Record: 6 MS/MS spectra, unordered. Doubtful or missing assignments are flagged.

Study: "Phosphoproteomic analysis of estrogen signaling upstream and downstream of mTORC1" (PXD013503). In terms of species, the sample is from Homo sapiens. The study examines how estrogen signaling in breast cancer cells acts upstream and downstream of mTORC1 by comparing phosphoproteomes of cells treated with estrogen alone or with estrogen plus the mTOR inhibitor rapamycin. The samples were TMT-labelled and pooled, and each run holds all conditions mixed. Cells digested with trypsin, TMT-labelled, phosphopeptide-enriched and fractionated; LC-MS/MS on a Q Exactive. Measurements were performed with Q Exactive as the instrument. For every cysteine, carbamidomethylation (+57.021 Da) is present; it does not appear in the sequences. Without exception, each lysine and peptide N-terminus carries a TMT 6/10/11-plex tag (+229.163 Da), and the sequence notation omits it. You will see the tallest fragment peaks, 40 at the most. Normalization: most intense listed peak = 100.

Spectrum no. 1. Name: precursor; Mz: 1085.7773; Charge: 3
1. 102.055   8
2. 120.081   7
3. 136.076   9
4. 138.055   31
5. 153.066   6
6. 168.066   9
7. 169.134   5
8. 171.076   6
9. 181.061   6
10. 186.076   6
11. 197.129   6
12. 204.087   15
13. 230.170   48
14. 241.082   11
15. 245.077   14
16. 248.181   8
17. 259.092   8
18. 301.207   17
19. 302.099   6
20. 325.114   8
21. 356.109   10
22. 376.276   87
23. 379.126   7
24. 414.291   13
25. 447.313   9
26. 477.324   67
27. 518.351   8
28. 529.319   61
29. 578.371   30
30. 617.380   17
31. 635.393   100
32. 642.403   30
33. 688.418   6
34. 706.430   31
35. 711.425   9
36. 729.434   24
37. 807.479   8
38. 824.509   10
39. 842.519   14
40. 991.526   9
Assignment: none found

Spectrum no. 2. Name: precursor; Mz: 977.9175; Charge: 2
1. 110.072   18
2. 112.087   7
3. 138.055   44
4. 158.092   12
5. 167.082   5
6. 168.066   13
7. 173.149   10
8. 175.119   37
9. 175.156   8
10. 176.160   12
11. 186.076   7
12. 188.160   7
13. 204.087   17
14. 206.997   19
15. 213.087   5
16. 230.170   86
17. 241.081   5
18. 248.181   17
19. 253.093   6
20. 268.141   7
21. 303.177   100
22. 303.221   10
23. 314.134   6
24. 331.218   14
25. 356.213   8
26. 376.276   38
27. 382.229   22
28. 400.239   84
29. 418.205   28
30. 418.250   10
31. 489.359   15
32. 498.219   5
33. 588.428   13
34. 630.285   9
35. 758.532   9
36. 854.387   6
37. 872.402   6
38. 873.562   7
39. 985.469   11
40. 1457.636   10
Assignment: TS[+79.9663]PEMDIQNPDDGAR, good
Labelled peaks:
1. 110.072   18 = n/a
2. 112.087   7 = immonium R-17
3. 138.055   44 = n/a
4. 158.092   12 = y1-17
5. 167.082   5 = n/a
6. 168.066   13 = n/a
7. 173.149   10 = n/a
8. 175.119   37 = y1
9. 175.156   8 = n/a
10. 176.160   12 = n/a
11. 186.076   7 = n/a
12. 188.160   7 = n/a
13. 204.087   17 = n/a
14. 206.997   19 = n/a
15. 213.087   5 = internal-PD
16. 230.170   86 = cleaved tag
17. 241.081   5 = n/a
18. 248.181   17 = n/a
19. 253.093   6 = n/a
20. 268.141   7 = n/a
21. 303.177   100 = y3
22. 303.221   10 = a1
23. 314.134   6 = n/a
24. 331.218   14 = b1
25. 356.213   8 = n/a
26. 376.276   38 = n/a
27. 382.229   22 = n/a
28. 400.239   84 = b2-98
29. 418.205   28 = y4
30. 418.250   10 = n/a
31. 489.359   15 = n/a
32. 498.219   5 = b2
33. 588.428   13 = n/a
34. 630.285   9 = y6
35. 758.532   9 = n/a
36. 854.387   6 = n/a
37. 872.402   6 = n/a
38. 873.562   7 = n/a
39. 985.469   11 = y9
40. 1457.636   10 = y13

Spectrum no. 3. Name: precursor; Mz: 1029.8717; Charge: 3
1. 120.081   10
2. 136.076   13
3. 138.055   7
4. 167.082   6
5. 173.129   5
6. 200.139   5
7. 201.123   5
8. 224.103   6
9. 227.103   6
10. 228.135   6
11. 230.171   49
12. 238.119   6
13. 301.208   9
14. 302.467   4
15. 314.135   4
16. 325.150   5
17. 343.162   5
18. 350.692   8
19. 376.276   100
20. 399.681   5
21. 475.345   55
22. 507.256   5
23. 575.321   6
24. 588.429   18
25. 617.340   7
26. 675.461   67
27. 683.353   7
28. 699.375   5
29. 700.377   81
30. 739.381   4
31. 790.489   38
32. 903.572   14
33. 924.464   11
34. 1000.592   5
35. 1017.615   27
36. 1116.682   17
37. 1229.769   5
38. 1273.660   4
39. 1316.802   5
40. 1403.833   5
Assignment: ACRT[+79.9663]PESFLGPSASSLVNLDSLVK as its M+1 isotope, good
Labelled peaks:
1. 120.081   10 = immonium F
2. 136.076   13 = n/a
3. 138.055   7 = n/a
4. 167.082   6 = n/a
5. 173.129   5 = internal-SL-28
6. 200.139   5 = internal-NL-28
7. 201.123   5 = internal-SL
8. 224.103   6 = n/a
9. 227.103   6 = internal-PE
10. 228.135   6 = internal-NL
11. 230.171   49 = cleaved tag
12. 238.119   6 = n/a
13. 301.208   9 = b1
14. 302.467   4 = n/a
15. 314.135   4 = internal-PES
16. 325.150   5 = n/a
17. 343.162   5 = internal-NLD
18. 350.692   8 = b4-98^2
19. 376.276   100 = y1
20. 399.681   5 = b4^2
21. 475.345   55 = y2
22. 507.256   5 = b7-98^2
23. 575.321   6 = n/a
24. 588.429   18 = y3
25. 617.340   7 = b3
26. 675.461   67 = y4
27. 683.353   7 = n/a
28. 699.375   5 = n/a
29. 700.377   81 = b4-98
30. 739.381   4 = n/a
31. 790.489   38 = y5
32. 903.572   14 = y6
33. 924.464   11 = n/a
34. 1000.592   5 = y7-17
35. 1017.615   27 = y7
36. 1116.682   17 = y8
37. 1229.769   5 = y9
38. 1273.660   4 = b9-98
39. 1316.802   5 = y10
40. 1403.833   5 = y11

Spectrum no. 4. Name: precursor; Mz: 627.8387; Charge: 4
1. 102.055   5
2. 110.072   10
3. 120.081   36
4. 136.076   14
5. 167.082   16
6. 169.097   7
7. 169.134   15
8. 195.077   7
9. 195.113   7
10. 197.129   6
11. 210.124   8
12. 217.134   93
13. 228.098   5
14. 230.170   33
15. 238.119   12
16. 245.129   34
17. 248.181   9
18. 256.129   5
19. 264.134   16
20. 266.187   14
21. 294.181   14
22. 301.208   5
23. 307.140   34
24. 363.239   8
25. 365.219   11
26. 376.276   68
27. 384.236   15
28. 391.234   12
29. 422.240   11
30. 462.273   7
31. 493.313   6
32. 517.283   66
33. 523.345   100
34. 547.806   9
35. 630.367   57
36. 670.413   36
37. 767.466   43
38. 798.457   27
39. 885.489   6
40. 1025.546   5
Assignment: unknown

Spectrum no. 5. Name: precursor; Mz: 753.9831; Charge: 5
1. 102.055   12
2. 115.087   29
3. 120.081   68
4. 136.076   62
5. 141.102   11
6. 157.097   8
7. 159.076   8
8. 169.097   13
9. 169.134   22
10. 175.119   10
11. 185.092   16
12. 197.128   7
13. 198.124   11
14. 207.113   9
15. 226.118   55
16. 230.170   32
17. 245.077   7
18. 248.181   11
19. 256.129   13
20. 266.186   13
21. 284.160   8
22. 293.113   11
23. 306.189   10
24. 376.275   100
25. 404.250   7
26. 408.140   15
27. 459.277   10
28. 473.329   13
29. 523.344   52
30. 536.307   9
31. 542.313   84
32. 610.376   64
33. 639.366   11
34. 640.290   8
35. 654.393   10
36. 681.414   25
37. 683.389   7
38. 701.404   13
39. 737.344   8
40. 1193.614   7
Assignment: none found

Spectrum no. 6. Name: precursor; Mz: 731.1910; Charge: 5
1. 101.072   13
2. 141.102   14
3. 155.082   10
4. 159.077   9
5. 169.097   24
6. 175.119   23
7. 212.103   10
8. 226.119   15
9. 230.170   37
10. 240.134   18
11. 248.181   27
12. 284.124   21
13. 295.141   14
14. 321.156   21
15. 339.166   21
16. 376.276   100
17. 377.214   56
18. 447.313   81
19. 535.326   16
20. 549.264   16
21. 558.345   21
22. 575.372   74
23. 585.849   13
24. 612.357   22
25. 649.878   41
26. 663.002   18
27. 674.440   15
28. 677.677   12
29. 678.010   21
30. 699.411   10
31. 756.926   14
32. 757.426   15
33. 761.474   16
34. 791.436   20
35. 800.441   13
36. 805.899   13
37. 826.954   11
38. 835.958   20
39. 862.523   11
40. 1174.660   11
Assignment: not identified